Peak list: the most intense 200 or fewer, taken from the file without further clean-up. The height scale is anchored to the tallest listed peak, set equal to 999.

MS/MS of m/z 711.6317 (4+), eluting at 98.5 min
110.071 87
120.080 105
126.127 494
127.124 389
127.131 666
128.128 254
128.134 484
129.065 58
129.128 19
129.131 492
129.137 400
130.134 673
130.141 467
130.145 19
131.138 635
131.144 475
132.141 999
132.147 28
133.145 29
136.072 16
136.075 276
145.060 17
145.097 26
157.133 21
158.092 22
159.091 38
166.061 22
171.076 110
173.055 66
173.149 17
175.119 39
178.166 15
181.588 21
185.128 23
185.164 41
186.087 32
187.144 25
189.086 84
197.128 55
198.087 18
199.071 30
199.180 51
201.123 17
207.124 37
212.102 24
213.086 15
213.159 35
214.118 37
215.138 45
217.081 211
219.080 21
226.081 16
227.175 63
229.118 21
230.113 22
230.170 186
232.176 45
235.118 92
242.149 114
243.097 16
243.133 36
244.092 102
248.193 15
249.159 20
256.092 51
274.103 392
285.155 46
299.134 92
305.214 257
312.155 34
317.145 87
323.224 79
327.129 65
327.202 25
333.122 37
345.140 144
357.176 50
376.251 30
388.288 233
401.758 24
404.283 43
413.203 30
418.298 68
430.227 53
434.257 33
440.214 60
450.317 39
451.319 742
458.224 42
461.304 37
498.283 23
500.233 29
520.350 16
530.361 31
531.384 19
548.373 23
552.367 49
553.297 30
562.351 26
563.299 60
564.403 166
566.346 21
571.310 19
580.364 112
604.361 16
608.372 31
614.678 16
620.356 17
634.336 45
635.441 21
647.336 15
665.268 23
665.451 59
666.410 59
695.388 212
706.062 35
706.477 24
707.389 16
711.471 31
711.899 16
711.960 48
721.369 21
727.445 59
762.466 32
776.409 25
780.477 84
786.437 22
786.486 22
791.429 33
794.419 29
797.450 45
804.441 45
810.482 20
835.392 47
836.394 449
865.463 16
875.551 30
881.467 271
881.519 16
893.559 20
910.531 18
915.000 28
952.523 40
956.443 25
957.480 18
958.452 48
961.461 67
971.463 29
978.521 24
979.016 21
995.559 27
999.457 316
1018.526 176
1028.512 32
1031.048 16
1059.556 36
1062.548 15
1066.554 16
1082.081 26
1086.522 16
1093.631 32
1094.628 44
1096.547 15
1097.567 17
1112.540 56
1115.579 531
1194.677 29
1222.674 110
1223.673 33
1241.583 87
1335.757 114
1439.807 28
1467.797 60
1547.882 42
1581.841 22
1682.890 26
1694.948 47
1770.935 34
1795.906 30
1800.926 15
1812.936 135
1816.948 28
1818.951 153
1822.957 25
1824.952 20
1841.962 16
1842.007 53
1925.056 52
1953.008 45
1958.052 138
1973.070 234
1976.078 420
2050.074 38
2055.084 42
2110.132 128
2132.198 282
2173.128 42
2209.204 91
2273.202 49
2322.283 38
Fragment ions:
H immonium: 110.071
F immonium: 120.080
reporter: 126.127
reporter: 127.124
reporter: 127.131
reporter: 128.128
reporter: 128.134
reporter: 129.128
reporter: 129.131
reporter: 129.137
reporter: 130.134
reporter: 130.141
reporter: 130.145
reporter: 131.138
reporter: 131.144
reporter: 132.141
reporter: 132.147
reporter: 133.145
W immonium: 159.091
a2: 189.086
b2-H2O: 199.071
b2: 217.081
int(GAL): 242.149
int(DGA): 244.092
b3-H2O: 256.092
b3: 274.103
int(VNA): 285.155
intact tag: 305.214
a4: 317.145
b4-H2O: 327.129
int(LVN): 327.202
int(NAM(+15.99)): 333.122
b4: 345.140
int(DGAL): 357.176
a5: 430.227
b5-H2O: 440.214
y1: 451.319
b5: 458.224
b6-H2O: 553.297
y2-H2O: 562.351
b6: 571.310
y2: 580.364
y9^3+: 614.678
int(PHWDE): 665.268
y3: 695.388
int(FFK(+304.21)): 727.445
y4: 881.467
y5: 1018.526
b16-NH3^2+: 1066.554
y6-H2O: 1097.567
y6: 1115.579
y7: 1547.882
y8: 1694.948
y9: 1842.007
y10-CH4SO: 1925.056
y12-CH4SO: 2110.132
y13-CH4SO: 2209.204
y13: 2273.202
y14-CH4SO: 2322.283
What it could be:
1. TDGALLVNAM(+15.99)FFK(+304.21)PHWDEK(+304.21) 99%
Modifications: oxidation on M10, a TMTpro tag on K13 and a TMTpro tag on K19
Formula: C119[13C]14H201N27[15N]4O35S
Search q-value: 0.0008
Protein: Serpin H1 (Serpinh1, P19324)
Residues the ladder does not order: T1-D2, V7-M10

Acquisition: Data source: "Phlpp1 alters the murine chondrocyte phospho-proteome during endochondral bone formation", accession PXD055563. Biological source: Mus musculus. Sample details: material: chondrocytes; extract: total protein (unenriched); fraction: 03. The digestion used trypsin. Note that the instrument was Orbitrap Fusion Lumos.